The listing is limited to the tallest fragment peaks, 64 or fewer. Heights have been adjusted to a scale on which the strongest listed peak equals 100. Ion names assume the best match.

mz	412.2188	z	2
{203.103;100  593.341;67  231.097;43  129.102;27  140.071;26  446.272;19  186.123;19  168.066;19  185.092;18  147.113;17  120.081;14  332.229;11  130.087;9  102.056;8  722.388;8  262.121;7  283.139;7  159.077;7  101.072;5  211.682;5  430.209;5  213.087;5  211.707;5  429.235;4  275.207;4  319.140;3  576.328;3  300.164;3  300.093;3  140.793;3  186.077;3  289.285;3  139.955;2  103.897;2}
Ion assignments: y1 +K 147.11 | y2 +K 275.21 | y3 +G 332.23 | y4 +N 446.27 | y5 +F 593.34 | y6 +E 722.39 | b2 +TE 231.10 | y1-H2O 129.10 | y1-NH3 130.09 | b2-H2O 213.09 | a2 203.10 | internal-GK 186.12 | internal-FN 262.12 | internal-FNG 319.14 | immonium E 102.06 | immonium F 120.08
Top candidate: TEFNGKK
Chance of being right: 0.99
Modifications: none
Elemental formula: C36H58N10O12
Calculated mass: 822.4236 Da
Intensity explained: 75%
Cleavages seen: 6 of 6
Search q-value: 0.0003
Residues whose order the peaks leave open: none

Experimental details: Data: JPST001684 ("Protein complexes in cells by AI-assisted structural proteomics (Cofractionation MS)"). Organism of origin: Bacillus subtilis subsp. subtilis str. 168. Protease for the digest: trypsin. MS used: Q Exactive.